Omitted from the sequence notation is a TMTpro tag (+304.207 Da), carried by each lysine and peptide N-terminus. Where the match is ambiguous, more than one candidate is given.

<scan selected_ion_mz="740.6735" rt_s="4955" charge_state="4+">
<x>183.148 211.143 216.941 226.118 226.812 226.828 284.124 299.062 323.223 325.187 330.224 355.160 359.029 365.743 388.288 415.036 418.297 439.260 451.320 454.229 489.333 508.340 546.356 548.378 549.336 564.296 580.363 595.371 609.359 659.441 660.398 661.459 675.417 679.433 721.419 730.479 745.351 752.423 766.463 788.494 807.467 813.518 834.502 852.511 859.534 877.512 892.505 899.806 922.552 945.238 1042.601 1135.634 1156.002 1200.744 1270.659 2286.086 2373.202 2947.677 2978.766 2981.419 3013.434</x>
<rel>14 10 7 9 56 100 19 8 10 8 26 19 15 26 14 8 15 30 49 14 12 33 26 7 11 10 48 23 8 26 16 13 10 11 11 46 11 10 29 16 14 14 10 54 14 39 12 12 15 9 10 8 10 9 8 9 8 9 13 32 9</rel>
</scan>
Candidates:
* LQLAM[+15.9949]PLLPQEVQQQGVSVEK | 0.99
Mods: oxidation on M5
Molecular formula: C119[13C]14H225N29[15N]4O39S
Cleavages seen: 11 of 20
Residues the ladder does not order: P6-L8, P9-Q15, G16-V17
Fragment matches: {"int. PQE": 355.160, "b1": 418.297, "y1": 451.320, "int. PQEV": 454.229, "b2": 546.356, "int. PLLPQ": 549.336, "y2": 580.363, "b3": 659.441, "y3": 679.433, "b4": 730.479, "y4": 766.463, "b5-CH4SO": 813.518, "b5": 877.512, "y6": 922.552, "b8": 1200.744}

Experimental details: Proteolytic enzyme: trypsin. For these measurements the instrument was Orbitrap Fusion Lumos.